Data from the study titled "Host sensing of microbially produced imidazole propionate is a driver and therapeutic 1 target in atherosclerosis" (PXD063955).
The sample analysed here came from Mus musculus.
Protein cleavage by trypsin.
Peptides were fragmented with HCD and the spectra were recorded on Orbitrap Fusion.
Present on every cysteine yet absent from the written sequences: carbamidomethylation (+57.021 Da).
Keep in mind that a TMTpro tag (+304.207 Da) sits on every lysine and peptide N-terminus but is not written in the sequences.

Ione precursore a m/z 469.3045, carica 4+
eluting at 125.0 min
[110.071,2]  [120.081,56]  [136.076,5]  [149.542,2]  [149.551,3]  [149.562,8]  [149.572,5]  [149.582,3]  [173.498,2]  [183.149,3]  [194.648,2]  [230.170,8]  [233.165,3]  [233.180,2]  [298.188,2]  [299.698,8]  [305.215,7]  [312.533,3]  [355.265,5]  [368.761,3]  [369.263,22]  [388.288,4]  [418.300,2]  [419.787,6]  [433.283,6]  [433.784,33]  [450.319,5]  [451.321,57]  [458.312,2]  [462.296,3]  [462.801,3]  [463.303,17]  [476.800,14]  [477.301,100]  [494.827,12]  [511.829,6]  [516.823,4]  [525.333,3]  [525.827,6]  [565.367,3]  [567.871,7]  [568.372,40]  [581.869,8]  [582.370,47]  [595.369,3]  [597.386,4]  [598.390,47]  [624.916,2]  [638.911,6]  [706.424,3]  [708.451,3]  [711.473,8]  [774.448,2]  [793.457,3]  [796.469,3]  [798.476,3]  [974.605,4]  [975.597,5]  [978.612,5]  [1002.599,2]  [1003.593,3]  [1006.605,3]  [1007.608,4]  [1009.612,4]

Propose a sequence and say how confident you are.
KESPLLFK
Reliability: very high

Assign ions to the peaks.
477.301 is b3²⁺; 451.321 is y1; 120.081 is immonium F; 598.390 is y2; 582.370 is b5²⁺; 433.784 is b2²⁺; 369.263 is b1²⁺; 711.473 is y3; 299.698 is y2²⁺; 305.215 is cleaved tag; 525.827 is b4²⁺; 638.911 is b6²⁺; 516.823 is b4-H2O²⁺

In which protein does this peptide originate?
Moesin (Msn, P26041), residues 72 to 79.

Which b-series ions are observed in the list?
b1, b2, b3, b4, b5 and b6.

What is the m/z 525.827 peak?
m/z 525.827 is b4²⁺: the first 4 residues (KESP), charge 2+.